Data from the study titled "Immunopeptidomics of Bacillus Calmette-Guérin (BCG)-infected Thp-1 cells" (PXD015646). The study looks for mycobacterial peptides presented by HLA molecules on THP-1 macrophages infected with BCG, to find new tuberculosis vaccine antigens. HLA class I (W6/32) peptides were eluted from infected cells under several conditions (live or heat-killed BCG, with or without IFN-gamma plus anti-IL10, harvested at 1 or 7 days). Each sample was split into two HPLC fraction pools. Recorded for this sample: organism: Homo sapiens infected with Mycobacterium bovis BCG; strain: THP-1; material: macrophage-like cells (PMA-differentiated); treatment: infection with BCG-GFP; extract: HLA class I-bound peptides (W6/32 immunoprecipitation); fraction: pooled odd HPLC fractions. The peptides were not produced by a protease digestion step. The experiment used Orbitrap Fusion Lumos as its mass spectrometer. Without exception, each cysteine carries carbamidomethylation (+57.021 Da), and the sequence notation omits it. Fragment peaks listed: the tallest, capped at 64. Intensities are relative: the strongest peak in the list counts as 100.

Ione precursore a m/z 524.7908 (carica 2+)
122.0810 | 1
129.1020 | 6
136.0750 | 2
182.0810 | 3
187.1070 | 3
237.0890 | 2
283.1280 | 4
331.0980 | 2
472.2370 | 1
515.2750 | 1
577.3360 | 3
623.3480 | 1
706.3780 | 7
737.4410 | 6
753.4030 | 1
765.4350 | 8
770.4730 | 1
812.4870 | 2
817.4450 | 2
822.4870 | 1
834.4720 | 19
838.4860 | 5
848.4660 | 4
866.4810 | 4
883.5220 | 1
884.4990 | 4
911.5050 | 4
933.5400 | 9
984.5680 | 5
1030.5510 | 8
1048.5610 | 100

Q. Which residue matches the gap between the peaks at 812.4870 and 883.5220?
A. The distance between the peaks is 71.0350, which fits the residue mass of alanine (A), 71.0371.

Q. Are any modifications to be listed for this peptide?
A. Yes, the following: oxidation on M9.

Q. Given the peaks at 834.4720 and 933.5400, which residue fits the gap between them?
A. Subtraction gives 99.0680, which matches the residue mass of valine (V) (99.0684).

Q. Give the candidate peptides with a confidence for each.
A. DVKELKVAM[Oxidation]
Chance of being right: 0.99
Also possible: none found

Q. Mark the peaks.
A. p+ 1048.5610 | y7+ 834.4720 | y8+ 933.5400 | y6+ 706.3780 | a2+ 187.1070 | y5+ 577.3360 | y7-NH3+ 817.4450 | y2+ 237.0890 | b7+ 812.4870 | y7-CH4SO+ 770.4730 | b8+ 883.5220 | b4+ 472.2370

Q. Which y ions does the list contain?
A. y2, y5, y6, y7 and y8.

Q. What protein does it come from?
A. Centrin-2 (CETN2, P41208, Homo sapiens), residues 49 to 57.

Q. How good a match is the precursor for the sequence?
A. Error in ppm: +3.4 (calculated m/z 524.7890).

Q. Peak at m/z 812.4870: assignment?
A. The signal at m/z 812.4870 is annotated b7+: the first 7 residues (DVKELKV), charge 1+.